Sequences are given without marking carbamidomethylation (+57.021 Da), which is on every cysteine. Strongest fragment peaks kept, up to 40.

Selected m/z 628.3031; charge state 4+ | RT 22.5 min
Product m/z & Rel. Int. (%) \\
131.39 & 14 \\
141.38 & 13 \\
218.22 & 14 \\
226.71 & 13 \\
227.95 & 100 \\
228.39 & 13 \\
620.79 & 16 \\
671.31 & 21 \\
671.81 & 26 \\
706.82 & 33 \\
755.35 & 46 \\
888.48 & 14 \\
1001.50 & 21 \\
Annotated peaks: 620.79 y11^2 | 671.31 y12^2 | 706.82 y13^2 | 755.35 y14^2 | 1001.50 b10 | 671.81 y12^2 13C
Suggested sequence: LSRLESGGSNPATSDSYSDRPSAR
Estimated confidence: 60%
Could also be: -

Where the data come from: Organisms in this study: Mus musculus and Heterocephalus glaber. Sample conditions: extract: in-gel tryptic digest. The protein sample was treated with trypsin for digestion. Fragment spectra were generated by HCD and measured on Orbitrap Exploris 480.